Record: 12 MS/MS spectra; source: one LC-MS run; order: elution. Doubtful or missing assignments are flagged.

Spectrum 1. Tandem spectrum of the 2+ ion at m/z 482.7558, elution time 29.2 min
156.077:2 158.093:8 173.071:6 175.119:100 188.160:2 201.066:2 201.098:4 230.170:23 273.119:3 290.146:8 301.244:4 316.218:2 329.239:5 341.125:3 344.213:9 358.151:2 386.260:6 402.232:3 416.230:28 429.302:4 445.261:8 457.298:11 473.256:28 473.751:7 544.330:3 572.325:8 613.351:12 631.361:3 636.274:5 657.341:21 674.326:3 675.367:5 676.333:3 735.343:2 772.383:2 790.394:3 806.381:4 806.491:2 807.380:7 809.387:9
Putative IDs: unassigned

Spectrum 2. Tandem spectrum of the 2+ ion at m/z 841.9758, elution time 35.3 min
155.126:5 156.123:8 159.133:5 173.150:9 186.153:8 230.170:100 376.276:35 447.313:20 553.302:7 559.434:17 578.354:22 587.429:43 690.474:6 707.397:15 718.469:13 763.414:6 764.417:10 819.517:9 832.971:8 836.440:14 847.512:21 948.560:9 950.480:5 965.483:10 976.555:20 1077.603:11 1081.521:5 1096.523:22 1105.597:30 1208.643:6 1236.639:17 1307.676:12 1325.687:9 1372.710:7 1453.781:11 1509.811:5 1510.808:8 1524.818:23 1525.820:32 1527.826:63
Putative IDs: {"[TMT6plex]-K[TMT6plex]MEEEMAK[TMT6plex]": "99%"}
Order not fixed by the main ion series: none
Assignments: 230.170 is cleaved tag, 376.276 is y1, 447.313 is y2, 553.302 is b5(2+), 559.434 is a1, 578.354 is y3, 587.429 is b1, 690.474 is a2, 707.397 is y4, 718.469 is b2, 819.517 is a3, 832.971 is prec-H2O(2+), 836.440 is y5, 847.512 is b3, 948.560 is a4, 965.483 is y6, 976.555 is b4, 1077.603 is a5, 1096.523 is y7, 1105.597 is b5, 1208.643 is a6, 1236.639 is b6, 1307.676 is b7

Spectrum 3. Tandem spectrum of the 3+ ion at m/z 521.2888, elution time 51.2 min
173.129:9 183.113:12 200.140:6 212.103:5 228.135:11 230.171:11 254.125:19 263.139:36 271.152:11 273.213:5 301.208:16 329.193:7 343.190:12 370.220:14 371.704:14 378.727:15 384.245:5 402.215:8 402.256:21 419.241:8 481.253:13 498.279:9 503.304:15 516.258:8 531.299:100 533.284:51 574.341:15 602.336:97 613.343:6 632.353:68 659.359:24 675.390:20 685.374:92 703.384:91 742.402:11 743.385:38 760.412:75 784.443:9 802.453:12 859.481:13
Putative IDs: unknown

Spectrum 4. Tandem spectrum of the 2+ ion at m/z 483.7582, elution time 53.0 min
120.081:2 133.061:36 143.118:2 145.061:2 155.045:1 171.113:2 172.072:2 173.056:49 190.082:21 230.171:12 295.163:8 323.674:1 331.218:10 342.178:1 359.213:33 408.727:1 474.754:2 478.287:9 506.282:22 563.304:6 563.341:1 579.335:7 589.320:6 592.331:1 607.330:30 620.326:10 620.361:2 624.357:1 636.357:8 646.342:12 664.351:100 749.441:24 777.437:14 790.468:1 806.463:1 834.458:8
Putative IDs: no confident match

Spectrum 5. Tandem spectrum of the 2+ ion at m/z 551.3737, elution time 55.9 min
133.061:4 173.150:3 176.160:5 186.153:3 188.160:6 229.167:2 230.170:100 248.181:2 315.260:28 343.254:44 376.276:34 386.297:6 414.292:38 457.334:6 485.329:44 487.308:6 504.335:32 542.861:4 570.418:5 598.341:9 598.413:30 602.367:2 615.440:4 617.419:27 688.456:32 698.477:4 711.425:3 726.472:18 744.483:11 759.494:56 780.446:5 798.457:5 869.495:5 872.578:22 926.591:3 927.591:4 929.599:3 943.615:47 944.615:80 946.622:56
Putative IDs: {"[TMT6plex]-LAALGAK[TMT6plex]": "20%", "[TMT6plex]-ALALGAK[TMT6plex]": "5%"}
Assignments for the first candidate: 230.170 is cleaved tag, 315.260 is a1, 343.254 is b1, 376.276 is y1, 386.297 is a2, 414.292 is b2, 457.334 is a3, 485.329 is b3, 487.308 is y3-NH3, 504.335 is y3, 542.861 is prec-NH3(2+), 570.418 is a4, 598.413 is b4, 617.419 is y4, 688.456 is y5, 698.477 is a6, 726.472 is b6, 759.494 is y6

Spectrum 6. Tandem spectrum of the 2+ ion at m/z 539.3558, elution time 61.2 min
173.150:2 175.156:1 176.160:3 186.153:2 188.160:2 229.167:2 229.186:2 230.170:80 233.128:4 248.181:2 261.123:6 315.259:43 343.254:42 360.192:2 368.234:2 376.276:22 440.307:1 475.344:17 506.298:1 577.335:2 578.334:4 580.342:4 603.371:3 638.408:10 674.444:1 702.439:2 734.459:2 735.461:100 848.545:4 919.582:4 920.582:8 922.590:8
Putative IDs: unknown

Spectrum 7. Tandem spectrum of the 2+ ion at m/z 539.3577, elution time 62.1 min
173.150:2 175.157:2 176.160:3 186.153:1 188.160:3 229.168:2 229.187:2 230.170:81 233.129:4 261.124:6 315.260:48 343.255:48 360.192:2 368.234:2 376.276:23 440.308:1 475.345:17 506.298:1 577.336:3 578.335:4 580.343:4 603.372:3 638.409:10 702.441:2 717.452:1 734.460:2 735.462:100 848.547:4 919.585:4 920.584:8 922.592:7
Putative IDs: no peptide assigned

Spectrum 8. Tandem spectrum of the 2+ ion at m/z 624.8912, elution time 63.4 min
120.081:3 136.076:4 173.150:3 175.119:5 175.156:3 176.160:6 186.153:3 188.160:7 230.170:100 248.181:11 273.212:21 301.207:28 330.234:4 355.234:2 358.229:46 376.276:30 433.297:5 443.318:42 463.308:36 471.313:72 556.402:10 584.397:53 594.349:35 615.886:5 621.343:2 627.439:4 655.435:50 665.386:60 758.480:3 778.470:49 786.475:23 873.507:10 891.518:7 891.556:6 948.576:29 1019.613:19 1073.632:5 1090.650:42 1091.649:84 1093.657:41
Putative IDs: {"[TMT6plex]-AVAIAMSK[TMT6plex]": "50%", "[TMT6plex]-VAAIAMSK[TMT6plex]": "20%"}
Assignments for the first candidate: 230.170 is cleaved tag, 273.212 is a1, 301.207 is b1, 355.234 is internal VAIA, 376.276 is y1, 443.318 is a3, 463.308 is y2, 471.313 is b3, 556.402 is a4, 584.397 is b4, 594.349 is y3, 615.886 is prec-H2O(2+), 627.439 is a5, 655.435 is b5, 665.386 is y4, 758.480 is a6, 778.470 is y5, 786.475 is b6, 873.507 is b7, 948.576 is y7

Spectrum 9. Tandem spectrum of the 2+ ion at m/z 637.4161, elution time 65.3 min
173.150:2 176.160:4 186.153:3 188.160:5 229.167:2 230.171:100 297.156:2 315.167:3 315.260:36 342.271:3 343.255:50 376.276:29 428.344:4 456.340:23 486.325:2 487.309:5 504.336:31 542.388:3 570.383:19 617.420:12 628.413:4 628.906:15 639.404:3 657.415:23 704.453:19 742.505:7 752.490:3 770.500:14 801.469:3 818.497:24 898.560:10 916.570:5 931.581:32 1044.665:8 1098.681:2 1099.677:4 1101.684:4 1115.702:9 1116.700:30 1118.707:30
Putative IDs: {"[TMT6plex]-ILNSIQK[TMT6plex]": "90%"}
Order not fixed by the main ion series: none
Assignments: 230.171 is cleaved tag, 297.156 is internal LNS-H2O, 315.167 is internal LNS, 315.260 is a1, 343.255 is b1, 376.276 is y1, 428.344 is a2, 456.340 is b2, 486.325 is y2-H2O, 487.309 is y2-NH3, 504.336 is y2, 542.388 is a3, 570.383 is b3, 617.420 is y3, 628.413 is prec-H2O(2+), 628.906 is prec-NH3(2+), 639.404 is b4-H2O, 657.415 is b4, 704.453 is y4, 742.505 is a5, 752.490 is b5-H2O, 770.500 is b5, 801.469 is y5-NH3, 818.497 is y5, 898.560 is b6, 931.581 is y6

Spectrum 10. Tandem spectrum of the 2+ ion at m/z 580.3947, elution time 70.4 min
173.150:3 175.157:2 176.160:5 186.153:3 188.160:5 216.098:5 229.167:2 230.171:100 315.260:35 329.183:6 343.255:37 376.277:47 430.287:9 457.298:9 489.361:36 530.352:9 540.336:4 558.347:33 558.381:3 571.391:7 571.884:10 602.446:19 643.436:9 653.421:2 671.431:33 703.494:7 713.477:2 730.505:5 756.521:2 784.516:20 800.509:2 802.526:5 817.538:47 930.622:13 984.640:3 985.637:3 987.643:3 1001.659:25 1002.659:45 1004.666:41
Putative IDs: no reliable match

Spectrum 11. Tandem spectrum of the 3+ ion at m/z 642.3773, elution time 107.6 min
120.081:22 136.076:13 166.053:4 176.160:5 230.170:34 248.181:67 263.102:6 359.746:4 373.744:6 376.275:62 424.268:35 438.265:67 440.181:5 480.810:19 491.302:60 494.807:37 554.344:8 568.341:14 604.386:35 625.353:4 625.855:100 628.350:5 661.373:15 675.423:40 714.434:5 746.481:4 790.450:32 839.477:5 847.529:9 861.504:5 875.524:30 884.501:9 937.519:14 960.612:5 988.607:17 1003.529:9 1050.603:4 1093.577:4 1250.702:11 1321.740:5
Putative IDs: no peptide assigned

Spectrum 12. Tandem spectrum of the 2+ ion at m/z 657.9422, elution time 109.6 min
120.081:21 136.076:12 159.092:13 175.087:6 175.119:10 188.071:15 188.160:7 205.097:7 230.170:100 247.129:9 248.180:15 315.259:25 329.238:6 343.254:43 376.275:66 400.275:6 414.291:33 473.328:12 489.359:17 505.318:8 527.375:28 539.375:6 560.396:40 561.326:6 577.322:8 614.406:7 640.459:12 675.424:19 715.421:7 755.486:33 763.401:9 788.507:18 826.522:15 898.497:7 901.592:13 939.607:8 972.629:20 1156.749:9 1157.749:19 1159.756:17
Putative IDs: {"[TMT6plex]-LLAIDLAK[TMT6plex]": "25%", "[TMT6plex]-LLAILDAK[TMT6plex]": "10%"}
Assignments for the first candidate: 230.170 is cleaved tag, 315.259 is a1, 343.254 is b1, 376.275 is y1, 527.375 is b3, 560.396 is y3, 640.459 is b4, 675.424 is y4, 755.486 is b5, 788.507 is y5, 939.607 is b7, 972.629 is y7

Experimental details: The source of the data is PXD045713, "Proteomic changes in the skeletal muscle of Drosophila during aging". Sample origin: Drosophila melanogaster. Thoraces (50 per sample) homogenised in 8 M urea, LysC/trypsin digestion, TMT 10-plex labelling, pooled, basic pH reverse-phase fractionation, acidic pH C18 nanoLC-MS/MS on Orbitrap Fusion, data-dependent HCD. Experimental condition: run type: fraction series; strain: w1118; material: thorax (skeletal muscle), male; mixed conditions: age 1 week and 8 weeks; fraction: 13. Proteins were proteolysed with trypsin. Acquisition details: instrument Orbitrap Fusion, fragmentation HCD.